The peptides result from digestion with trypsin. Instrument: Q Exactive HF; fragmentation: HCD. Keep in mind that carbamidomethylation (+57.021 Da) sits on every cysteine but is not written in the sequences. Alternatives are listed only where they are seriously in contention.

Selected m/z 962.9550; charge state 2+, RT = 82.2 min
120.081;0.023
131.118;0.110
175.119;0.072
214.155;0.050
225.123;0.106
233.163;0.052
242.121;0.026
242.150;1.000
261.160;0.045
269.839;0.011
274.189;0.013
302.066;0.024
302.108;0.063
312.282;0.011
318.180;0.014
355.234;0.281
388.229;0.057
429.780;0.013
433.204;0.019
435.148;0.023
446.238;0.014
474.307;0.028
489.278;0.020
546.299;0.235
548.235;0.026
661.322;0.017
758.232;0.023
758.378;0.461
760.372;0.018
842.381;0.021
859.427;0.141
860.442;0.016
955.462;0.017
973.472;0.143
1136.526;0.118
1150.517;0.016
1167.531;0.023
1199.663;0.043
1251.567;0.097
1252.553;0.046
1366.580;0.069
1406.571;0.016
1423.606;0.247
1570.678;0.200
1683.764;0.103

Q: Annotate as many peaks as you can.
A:
175.119 → y1
274.189 → y2
388.229 → y3
489.278 → y4
546.299 → y5
661.322 → y6
758.378 → y7
859.427 → y8
973.472 → y9
1136.526 → y10
1251.567 → y11
1366.580 → y12
1423.606 → y13
1570.678 → y14
1683.764 → y15
842.381 → y15(2+)
242.150 → b2
355.234 → b3
1167.531 → b10
955.462 → y9-H2O
1406.571 → y13-NH3
225.123 → b2-NH3
1150.517 → b10-NH3
214.155 → a2
233.163 → internal IF-CO
261.160 → internal IF
318.180 → internal IFG
433.204 → internal IFGD
435.148 → internal FGDD
446.238 → internal QIFG
120.081 → Imm-F

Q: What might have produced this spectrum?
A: LQIFGDDYNTPDGTNVR (0.99)

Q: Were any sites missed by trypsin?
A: None present.

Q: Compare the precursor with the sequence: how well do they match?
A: That is an error of -0.4 ppm, since the calculated m/z is 962.9554.

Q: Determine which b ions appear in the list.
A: b2, b3 and b10.